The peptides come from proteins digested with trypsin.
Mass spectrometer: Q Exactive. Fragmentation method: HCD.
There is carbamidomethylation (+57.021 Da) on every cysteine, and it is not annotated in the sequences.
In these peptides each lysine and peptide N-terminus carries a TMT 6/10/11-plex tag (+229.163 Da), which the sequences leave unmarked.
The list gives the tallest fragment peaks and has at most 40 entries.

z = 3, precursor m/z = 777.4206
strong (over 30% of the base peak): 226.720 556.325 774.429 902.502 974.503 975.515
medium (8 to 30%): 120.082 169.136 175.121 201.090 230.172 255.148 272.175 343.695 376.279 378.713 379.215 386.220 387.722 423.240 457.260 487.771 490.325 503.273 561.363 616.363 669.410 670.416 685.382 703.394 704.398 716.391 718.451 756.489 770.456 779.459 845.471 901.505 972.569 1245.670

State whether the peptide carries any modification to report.
Negative.

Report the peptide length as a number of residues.
20 residues in total.

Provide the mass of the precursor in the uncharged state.
By the relation M = (m/z − 1.00728) × 3, M is 2329.240 Da.

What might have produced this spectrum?
1) SGELSAAEIDNLMTIVANPR: 99%

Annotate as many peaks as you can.
y1 = 175.121 | y2 = 272.175 | y3 = 386.220 | y4 = 457.260 | y5 = 556.325 | y6 = 669.410 | y7 = 770.456 | y8 = 901.505 | b3 = 503.273 | b4 = 616.363 | b5 = 703.394 | b6 = 774.429 | b7 = 845.471 | b8 = 974.503 | y2-NH3 = 255.148 | b5-H2O = 685.382 | int. AE = 201.090 | whole tag = 230.172 | b8 isotope = 975.515

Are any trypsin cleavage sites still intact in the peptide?
None present.

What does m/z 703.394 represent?
Peak at m/z 703.394, assigned b5: the first 5 residues (SGELS), charge 1+.